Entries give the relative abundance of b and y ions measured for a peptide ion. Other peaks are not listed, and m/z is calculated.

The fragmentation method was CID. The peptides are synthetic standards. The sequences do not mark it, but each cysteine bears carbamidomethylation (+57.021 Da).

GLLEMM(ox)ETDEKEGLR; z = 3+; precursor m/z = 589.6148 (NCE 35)
171.1128 / 0.017 "b2", 173.1159 / 0.003 "y3++"
175.1190 / 0.010 "y1", 284.1969 / 0.079 "b3"
288.2030 / 0.009 "y2", 301.6847 / 0.017 "y5++"
345.2245 / 0.027 "y3", 366.2060 / 0.048 "y6++"
413.2395 / 0.053 "b4", 423.7194 / 0.091 "y7++"
474.2433 / 0.058 "y8++", 474.2671 / 0.058 "y4"
538.7646 / 0.050 "y9++", 544.2800 / 0.052 "b5"
602.3621 / 0.006 "y5", 612.2823 / 0.151 "y10++"
647.2887 / 0.019 "b11++", 677.8025 / 0.559 "y11++"
691.3154 / 0.019 "b6", 711.8100 / 0.015 "b12++"
731.4046 / 0.018 "y6", 740.3207 / 0.008 "b13++"
742.3238 / 0.940 "y12++", 796.8627 / 0.008 "b14++"
798.8658 / 1.000 "y13++", 820.3579 / 0.024 "b7"
846.4316 / 0.007 "y7", 921.4056 / 0.022 "b8"
947.4792 / 0.002 "y8", 1036.4326 / 0.015 "b9"
1076.5219 / 0.002 "y9", 1165.4751 / 0.006 "b10"
1293.5701 / 0.001 "b11", 1422.6127 / 0.001 "b12"

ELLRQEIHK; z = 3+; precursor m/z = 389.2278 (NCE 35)
147.1128 / 0.126 "y1", 199.1315 / 0.100 "y3++"
243.1339 / 0.165 "b2", 256.6632 / 0.028 "b4++"
263.6528 / 0.078 "y4++", 284.1717 / 0.112 "y2"
320.6925 / 0.091 "b5++", 327.6821 / 0.049 "y5++"
356.2180 / 0.082 "b3", 385.2138 / 0.109 "b6++"
397.2558 / 0.503 "y3", 405.7327 / 0.449 "y6++"
441.7558 / 0.140 "b7++", 462.2747 / 0.923 "y7++"
510.2853 / 0.353 "b8++", 512.3191 / 0.089 "b4"
518.8167 / 0.291 "y8++", 526.2984 / 1.000 "y4"
640.3777 / 0.017 "b5", 654.3569 / 0.085 "y5"
769.4203 / 0.006 "b6"

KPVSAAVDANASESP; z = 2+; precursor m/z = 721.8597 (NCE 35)
203.1026 / 0.017 "y2", 226.1550 / 0.007 "b2"
325.2234 / 0.024 "b3", 327.2027 / 0.007 "b7++"
332.1452 / 0.010 "y3", 412.2554 / 0.026 "b4"
419.1772 / 0.025 "y4", 420.2347 / 0.007 "b9++"
477.2562 / 0.007 "b10++", 483.2926 / 0.046 "b5"
490.2144 / 0.028 "y5", 512.7747 / 0.029 "b11++"
554.3297 / 0.070 "b6", 556.2908 / 0.037 "b12++"
604.2573 / 0.042 "y6", 620.8120 / 0.148 "b13++"
653.3981 / 0.263 "b7", 664.3281 / 1.000 "b14++"
675.2944 / 0.129 "y7", 768.4250 / 0.120 "b8"
790.3214 / 0.067 "y8", 839.4622 / 0.094 "b9"
889.3898 / 0.028 "y9", 953.5051 / 0.112 "b10"
960.4269 / 0.021 "y10", 1024.5422 / 0.253 "b11"
1031.4640 / 0.006 "y11", 1111.5742 / 0.099 "b12"
1118.4960 / 0.025 "y12", 1217.5645 / 0.007 "y13"
1240.6168 / 0.452 "b13", 1314.6172 / 0.003 "y14"
1327.6488 / 0.221 "b14"

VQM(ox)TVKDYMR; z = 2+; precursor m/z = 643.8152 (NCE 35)
228.1343 / 0.217 "b2", 306.1594 / 0.037 "y2"
375.1697 / 0.498 "b3", 406.2102 / 0.022 "y6++"
456.7340 / 0.122 "y7++", 469.2228 / 0.933 "y3"
476.2173 / 0.102 "b4", 491.2391 / 0.038 "b8++"
530.2517 / 1.000 "y8++", 575.2858 / 0.156 "b5"
584.2497 / 0.460 "y4", 594.2810 / 0.566 "y9++"
703.3807 / 0.026 "b6", 712.3447 / 0.573 "y5"
811.4131 / 0.176 "y6", 818.4077 / 0.598 "b7"
912.4608 / 0.918 "y7", 981.4710 / 0.050 "b8"
1059.4962 / 0.553 "y8", 1112.5115 / 0.185 "b9"

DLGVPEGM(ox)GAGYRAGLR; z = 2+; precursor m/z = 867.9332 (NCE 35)
286.1397 / 0.015 "b3", 288.2030 / 0.001 "y2"
345.2245 / 0.005 "y3", 385.2082 / 0.010 "b4"
416.2616 / 0.020 "y4", 432.2459 / 0.002 "y8++"
460.7567 / 0.001 "y9++", 482.2609 / 0.003 "b5"
534.2744 / 0.004 "y10++", 562.7851 / 0.120 "y11++"
572.3627 / 0.006 "y5", 611.3035 / 0.006 "b6"
627.3064 / 0.005 "y12++", 660.3061 / 0.003 "b13++"
668.3250 / 0.003 "b7", 675.8328 / 0.067 "y13++"
695.8246 / 0.005 "b14++", 724.3354 / 0.001 "b15++"
725.3670 / 0.008 "y14++", 735.4260 / 0.014 "y6"
753.8777 / 0.041 "y15++", 780.8774 / 0.008 "b16++"
792.4475 / 0.019 "y7", 810.4197 / 1.000 "y16++"
815.3604 / 0.010 "b8", 872.3818 / 0.001 "b9"
920.5061 / 0.008 "y9", 943.4189 / 0.004 "b10"
1000.4404 / 0.005 "b11", 1067.5415 / 0.001 "y10"
1124.5630 / 0.011 "y11", 1163.5038 / 0.001 "b12"
1253.6056 / 0.002 "y12", 1319.6049 / 0.011 "b13"
1350.6583 / 0.016 "y13", 1390.6420 / 0.003 "b14"
1447.6635 / 0.002 "b15", 1560.7476 / 0.021 "b16"
1619.8323 / 0.001 "y16"